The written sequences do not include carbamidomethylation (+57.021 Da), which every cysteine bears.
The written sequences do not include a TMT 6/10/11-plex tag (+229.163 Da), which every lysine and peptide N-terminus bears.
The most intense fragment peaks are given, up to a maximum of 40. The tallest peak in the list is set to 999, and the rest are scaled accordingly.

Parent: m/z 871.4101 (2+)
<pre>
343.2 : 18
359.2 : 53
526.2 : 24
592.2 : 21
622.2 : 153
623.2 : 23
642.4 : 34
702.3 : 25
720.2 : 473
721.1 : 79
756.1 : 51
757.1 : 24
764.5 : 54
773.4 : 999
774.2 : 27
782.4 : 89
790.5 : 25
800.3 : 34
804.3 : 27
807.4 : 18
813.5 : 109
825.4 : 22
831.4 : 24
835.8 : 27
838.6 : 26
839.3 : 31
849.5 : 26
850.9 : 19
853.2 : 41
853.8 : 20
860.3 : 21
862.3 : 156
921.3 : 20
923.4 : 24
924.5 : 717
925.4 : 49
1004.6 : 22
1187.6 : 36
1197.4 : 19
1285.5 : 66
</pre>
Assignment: LLGENS(+79.97)VPPS(+79.97)PSR
Confidence: 98%
Elemental formula: C66[13C]4H119N18[15N]O28P2
Precursor error: +0.3 ppm
Intensity explained: 51%
Measured neutral mass: 1740.806 Da
Order not shown by the fragments: L2-E4, N5-S6, P11-R13
Labelled peaks: 924.5 (b7-H3PO4), 720.2 (y6), 862.3 (parent-H2O^2), 622.2 (y6-H3PO4), 721.1 (y6 isotope), 1285.5 (b10-H3PO4), 359.2 (y3), 925.4 (b7-H3PO4 isotope), 642.4 (b4), 702.3 (y6-H2O), 526.2 (y4), 923.4 (b6), 1004.6 (b7-H2O), 825.4 (b6-H3PO4), 343.2 (b1)

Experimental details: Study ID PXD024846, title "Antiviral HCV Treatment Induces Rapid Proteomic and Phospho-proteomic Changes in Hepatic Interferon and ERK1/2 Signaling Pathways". The sample originates from Homo sapiens. Sample details: material: liver biopsy; clinical group: chronic hepatitis C virus infection; treatment: before and after direct-acting antiviral therapy mixed in TMT plex. Instrument: Orbitrap Fusion. Low-resolution MS/MS; allow 0.5 m/z on fragment masses.